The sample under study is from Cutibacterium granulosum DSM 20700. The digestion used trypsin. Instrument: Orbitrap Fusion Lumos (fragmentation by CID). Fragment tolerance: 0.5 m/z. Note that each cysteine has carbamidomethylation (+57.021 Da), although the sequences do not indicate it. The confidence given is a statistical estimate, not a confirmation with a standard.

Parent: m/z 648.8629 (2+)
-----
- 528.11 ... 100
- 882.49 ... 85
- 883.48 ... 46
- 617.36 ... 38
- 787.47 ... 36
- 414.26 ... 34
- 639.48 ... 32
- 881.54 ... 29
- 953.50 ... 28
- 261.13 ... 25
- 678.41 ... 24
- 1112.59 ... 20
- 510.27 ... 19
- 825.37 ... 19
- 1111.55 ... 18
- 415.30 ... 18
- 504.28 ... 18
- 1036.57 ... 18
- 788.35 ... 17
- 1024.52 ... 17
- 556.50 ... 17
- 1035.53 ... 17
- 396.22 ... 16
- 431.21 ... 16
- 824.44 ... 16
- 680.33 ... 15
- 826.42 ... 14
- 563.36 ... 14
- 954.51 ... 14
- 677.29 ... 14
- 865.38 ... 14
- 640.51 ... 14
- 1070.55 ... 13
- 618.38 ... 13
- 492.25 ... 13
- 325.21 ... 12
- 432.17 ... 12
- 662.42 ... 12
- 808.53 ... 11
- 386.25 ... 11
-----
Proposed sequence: ELPGIAVLKENN
Certainty: 90%
Other contenders: none found
Modified residues: none; Chemical formula: C57H97N15O19; Calculated monoisotopic mass: 1295.7085 Da; Precursor error: +2.1 ppm; Matched intensity: 38%; Bond coverage: 4 of 11; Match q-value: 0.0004; Species: Cutibacterium granulosum; Neutral mass: 1295.711 Da
Peak identities:
mz,ion
492.25,b5-H2O
504.28,y4
510.27,b5
528.11,y10(2+)
563.36,b6-H2O
617.36,y5
618.38,y5+i
639.48,prec-H2O(2+)
662.42,b7-H2O
680.33,b7
787.47,y7
788.35,y7+i
1036.57,y10-H2O